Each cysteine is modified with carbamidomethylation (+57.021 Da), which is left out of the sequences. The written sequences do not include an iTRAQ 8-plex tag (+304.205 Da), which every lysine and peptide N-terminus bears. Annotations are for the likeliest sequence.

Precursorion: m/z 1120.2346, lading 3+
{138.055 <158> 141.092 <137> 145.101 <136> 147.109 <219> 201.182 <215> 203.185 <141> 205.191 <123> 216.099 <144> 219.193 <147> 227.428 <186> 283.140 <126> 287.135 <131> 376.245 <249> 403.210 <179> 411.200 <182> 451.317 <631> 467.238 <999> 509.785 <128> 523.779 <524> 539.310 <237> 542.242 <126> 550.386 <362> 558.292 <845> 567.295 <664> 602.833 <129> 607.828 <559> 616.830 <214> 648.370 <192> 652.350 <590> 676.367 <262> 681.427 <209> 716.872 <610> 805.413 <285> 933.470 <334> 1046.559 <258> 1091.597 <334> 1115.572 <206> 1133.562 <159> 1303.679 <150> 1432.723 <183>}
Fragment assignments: 451.317 y1 +K, 550.386 y2 +V, 681.427 y3 +M, 376.245 b1 +A, 539.310 b2 +Y, 676.367 b3 +H, 805.413 b4 +E, 403.210 b4(2+), 933.470 b5 +Q, 467.238 b5(2+), 1046.559 b6 +L, 523.779 b6(2+), 567.295 b7(2+) +S, 616.830 b8(2+) +V, 1303.679 b9 +A, 652.350 b9(2+), 1432.723 b10 +E, 716.872 b10(2+), 1115.572 b7-H2O, 558.292 b7-H2O(2+), 607.828 b8-H2O(2+), 648.370 a3, 216.099 int TN, 283.140 int PAN, 287.135 int TNA, 411.200 int PANQ
ID: AYHEQLSVAEITNACFEPANQMVK
Confidence: 0.99
Molecular formula: C133[13C]14H232N38[15N]2O45S2
Error: -3.8 ppm
Backbone bonds with an ion: 13 of 23
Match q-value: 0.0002
Measured neutral mass: 3357.682 Da
Residues the ladder does not order: I11-Q21

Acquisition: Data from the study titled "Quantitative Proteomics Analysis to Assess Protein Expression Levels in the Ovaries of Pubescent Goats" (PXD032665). Material from Capra hircus was analysed. Conditions of this sample: strain: Anhui white goat; material: ovary; itraq mix: prepubertal and pubertal ovaries. Protease for the digest: trypsin. Acquisition was done on Q Exactive HF.